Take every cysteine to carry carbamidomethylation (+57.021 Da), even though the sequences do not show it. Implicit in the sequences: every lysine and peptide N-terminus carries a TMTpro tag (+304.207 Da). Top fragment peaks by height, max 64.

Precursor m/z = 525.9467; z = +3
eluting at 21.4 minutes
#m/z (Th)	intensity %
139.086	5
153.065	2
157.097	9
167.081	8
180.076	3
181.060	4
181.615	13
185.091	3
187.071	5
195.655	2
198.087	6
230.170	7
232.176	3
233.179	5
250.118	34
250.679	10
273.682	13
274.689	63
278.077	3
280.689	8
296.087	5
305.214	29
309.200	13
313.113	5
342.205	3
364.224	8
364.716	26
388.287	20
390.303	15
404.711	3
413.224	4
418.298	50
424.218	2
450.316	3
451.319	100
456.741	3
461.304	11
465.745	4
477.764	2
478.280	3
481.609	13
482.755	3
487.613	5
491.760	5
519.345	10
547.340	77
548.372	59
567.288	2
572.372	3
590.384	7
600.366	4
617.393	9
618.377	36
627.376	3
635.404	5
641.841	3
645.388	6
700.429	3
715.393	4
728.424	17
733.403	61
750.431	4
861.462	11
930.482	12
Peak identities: 451.319 y1; 547.340 b2; 274.689 y2^2+; 733.403 b4; 548.372 y2; 418.298 b1; 618.377 b3; 305.214 intact tag; 390.303 a1; 309.200 y3-H3PO4^2+; 930.482 b6-H3PO4; 861.462 b5; 519.345 a2; 617.393 y3-H3PO4; 590.384 a3; 187.071 internal AD; 715.393 b4-H2O; 600.366 b3-H2O
Shortlist:
  LEADQS[+79.9663]PK: 0.99
PTMs: phosphorylation on S6; Formula: C53[13C]14H113N12[15N]4O24P; Cleavages seen: 7 of 7; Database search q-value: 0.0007; Taxon: Homo sapiens; Measured neutral mass: 1574.818 Da; Order taken from the database: none

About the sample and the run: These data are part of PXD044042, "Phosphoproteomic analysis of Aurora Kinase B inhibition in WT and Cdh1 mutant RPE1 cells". This one is from Homo sapiens. Sample conditions: strain: RPE1; material: cells; tmt mix: wild type and Cdh1 mutant, barasertib and untreated. Peptides were generated by digestion with trypsin. Fragmentation by HCD; spectra measured on Orbitrap Eclipse.